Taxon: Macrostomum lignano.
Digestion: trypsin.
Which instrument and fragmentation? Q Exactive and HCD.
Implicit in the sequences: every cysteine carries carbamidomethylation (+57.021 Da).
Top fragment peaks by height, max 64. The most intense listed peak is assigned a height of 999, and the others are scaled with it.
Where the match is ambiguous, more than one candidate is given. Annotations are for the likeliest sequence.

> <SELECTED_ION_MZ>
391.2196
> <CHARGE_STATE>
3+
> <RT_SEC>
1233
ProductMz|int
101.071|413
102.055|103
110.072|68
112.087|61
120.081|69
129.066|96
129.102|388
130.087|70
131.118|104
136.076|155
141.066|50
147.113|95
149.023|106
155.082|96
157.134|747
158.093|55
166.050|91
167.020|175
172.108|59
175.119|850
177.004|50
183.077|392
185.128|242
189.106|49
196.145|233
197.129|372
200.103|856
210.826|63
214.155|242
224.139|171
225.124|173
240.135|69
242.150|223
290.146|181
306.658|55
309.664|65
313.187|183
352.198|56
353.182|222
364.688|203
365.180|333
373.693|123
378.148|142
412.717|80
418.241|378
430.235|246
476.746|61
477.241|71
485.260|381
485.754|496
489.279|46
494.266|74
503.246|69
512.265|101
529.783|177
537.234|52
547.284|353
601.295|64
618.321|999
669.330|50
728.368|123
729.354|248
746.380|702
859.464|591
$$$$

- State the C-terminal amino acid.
  Arginine, symbol R.

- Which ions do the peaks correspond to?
  175.119 y(1); 290.146 y(2); 418.241 y(3); 547.284 y(4); 618.321 y(5); 309.664 y(5)++; 746.380 y(6); 373.693 y(6)++; 859.464 y(7); 430.235 y(7)++; 494.266 y(8)++; 529.783 y(9)++; 185.128 b(2); 313.187 b(3); 158.093 y(1)-NH3; 601.295 y(5)-NH3; 728.368 y(6)-H2O; 729.354 y(6)-NH3; 364.688 y(6)-H2O++; 365.180 y(6)-NH3++; 485.260 y(8)-H2O++; 485.754 y(8)-NH3++; 157.134 a(2); 172.108 AQ-CO internal; 200.103 AQ internal; 214.155 QL-CO internal; 242.150 QL internal; 101.071 immonium Q; 102.055 immonium E; 112.087 immonium R-NH3

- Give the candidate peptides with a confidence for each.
  LAQLQAEKDR
Match confidence: 0.99
Other candidates: none